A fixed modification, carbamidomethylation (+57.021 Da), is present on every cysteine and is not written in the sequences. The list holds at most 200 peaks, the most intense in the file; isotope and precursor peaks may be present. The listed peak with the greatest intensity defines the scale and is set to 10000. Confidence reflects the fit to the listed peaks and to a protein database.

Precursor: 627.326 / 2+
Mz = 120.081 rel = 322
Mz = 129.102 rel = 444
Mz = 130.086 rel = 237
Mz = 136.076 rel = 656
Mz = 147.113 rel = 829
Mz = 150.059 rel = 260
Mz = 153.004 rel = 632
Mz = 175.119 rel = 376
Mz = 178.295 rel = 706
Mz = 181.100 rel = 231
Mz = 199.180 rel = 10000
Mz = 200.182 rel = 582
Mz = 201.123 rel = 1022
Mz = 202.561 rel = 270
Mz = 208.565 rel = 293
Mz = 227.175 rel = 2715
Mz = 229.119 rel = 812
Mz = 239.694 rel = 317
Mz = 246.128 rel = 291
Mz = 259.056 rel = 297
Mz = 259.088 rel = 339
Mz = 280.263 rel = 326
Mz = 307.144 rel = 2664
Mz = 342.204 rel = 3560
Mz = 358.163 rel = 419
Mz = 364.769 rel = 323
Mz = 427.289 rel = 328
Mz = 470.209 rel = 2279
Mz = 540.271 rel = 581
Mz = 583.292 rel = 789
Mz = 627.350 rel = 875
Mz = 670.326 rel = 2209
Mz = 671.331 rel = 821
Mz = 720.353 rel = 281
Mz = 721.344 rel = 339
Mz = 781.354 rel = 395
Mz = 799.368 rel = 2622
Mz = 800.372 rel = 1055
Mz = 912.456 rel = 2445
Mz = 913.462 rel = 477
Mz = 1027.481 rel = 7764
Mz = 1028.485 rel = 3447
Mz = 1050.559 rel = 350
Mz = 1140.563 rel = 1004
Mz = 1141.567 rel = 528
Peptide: LLDIESLYCK, confident
Calculated mass: 1252.6373 Da
Bonds covered: 9 of 9
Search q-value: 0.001
Fragment assignments:
147.11 y1
307.14 y2
470.21 y3
583.29 y4
670.33 y5
799.37 y6
912.46 y7
1027.48 y8
1140.56 y9
227.18 b2
342.20 b3
129.10 y1-H2O
130.09 y1-NH3
781.35 y6-H2O
199.18 a2
201.12 internal SL
229.12 internal LD
358.16 internal DIE
136.08 immonium Y
200.18 a2 isotope
671.33 y5 isotope
800.37 y6 isotope
913.46 y7 isotope
1028.49 y8 isotope
1141.57 y9 isotope

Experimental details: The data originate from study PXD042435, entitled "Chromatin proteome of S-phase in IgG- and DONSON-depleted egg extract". Species of origin: Xenopus laevis. Sample conditions: material: egg extract replicating chromatin; fraction: band 04. Cleaved with trypsin. Acquired on Orbitrap Fusion Lumos.